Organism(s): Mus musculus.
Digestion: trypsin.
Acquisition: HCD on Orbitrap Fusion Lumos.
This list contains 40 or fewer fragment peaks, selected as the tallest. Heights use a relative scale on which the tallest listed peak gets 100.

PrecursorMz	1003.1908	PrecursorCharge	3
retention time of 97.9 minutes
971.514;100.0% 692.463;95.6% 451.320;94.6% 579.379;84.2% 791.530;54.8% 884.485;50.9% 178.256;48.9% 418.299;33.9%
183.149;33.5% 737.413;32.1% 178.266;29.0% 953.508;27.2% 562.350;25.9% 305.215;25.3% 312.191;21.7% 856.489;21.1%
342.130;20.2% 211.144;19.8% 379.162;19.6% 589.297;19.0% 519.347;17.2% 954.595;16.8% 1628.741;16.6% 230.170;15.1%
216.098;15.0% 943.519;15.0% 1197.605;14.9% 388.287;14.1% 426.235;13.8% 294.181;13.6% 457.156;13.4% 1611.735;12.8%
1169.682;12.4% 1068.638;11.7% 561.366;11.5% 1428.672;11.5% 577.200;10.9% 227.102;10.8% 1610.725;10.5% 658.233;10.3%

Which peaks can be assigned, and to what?
451.320 y1, 579.379 y2, 692.463 y3, 791.530 y4, 954.595 y5, 1068.638 y6, 1169.682 y7, 418.299 b1, 519.347 b2, 737.413 b3, 884.485 b4, 971.514 b5, 1197.605 b7, 1628.741 b12, 561.366 y2-H2O, 562.350 y2-NH3, 953.508 b5-H2O, 1610.725 b12-H2O, 856.489 a4, 943.519 a5, 183.149 internal PI-CO, 211.144 internal PI, 216.098 internal TN, 227.102 internal PE, 294.181 internal PIT-H2O, 312.191 internal PIT, 342.130 internal PED, 379.162 internal TNY, 426.235 internal PITN, 457.156 internal PEDD, 589.297 internal PITNY, 305.215 tag ion, 1611.735 b12-H2O+i

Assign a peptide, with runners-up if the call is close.
(+304.21)-LTW(+31.99)FSPEDDGGSPITNYVIQK(+304.21)
Reliability: 0.90

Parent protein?
Titin (Ttn, A2ASS6), residues 18424 to 18444.

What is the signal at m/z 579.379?
The peak at m/z 579.379 belongs to y2, i.e. the last 2 residues (QK), charge 1+.

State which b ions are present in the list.
b1, b2, b3, b4, b5, b7 and b12.